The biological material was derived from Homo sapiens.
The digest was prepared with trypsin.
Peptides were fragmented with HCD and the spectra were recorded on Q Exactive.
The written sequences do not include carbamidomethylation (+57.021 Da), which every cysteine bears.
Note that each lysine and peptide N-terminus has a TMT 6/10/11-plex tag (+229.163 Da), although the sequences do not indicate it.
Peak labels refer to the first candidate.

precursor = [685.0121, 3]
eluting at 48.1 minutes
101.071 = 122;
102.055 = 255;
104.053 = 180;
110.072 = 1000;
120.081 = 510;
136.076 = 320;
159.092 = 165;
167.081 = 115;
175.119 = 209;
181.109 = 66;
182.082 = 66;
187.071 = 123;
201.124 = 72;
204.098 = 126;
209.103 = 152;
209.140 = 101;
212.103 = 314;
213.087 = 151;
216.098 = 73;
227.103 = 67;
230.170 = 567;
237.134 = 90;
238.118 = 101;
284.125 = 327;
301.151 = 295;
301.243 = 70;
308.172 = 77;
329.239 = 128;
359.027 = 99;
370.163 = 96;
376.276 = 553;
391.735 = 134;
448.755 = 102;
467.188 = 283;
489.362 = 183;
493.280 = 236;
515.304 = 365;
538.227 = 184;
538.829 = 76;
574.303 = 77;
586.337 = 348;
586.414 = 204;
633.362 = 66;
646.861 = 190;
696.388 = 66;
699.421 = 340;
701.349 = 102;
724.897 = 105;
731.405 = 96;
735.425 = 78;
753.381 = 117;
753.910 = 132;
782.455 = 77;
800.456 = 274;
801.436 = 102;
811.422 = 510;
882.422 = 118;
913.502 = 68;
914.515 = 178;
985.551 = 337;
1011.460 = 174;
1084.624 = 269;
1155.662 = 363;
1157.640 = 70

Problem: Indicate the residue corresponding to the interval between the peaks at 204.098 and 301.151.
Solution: Taking the difference yields 97.053, in agreement with proline (P), residue mass 97.053.

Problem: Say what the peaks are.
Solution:
104.053: immonium M
110.072: immonium H
181.109: internal AH-CO
187.071: y2-NH3
204.098: y2
209.103: internal AH
209.140: internal HV-CO
212.103: internal PN
216.098: internal TN
230.170: cleaved tag
237.134: internal HV
284.125: y3-NH3
301.151: y3
301.243: a1
308.172: internal VAH
329.239: b1
467.188: internal HVDD
515.304: b3
586.337: b4
646.861: b11++
696.388: b12++
699.421: b5
753.910: b13++
782.455: b6-H2O
811.422: b14++
914.515: b7
985.551: b8
1084.624: b9
1155.662: b10

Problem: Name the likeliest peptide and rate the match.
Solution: VADALTNAVAHVDDMPNA
Reliability: 0.99

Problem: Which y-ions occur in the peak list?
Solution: y2 and y3.

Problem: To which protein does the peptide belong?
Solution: Hemoglobin subunit alpha (HBA1, P69905), residues 63 to 80.

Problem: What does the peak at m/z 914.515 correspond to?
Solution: m/z 914.515 = b7; the first 7 residues (VADALTN), charge 1+.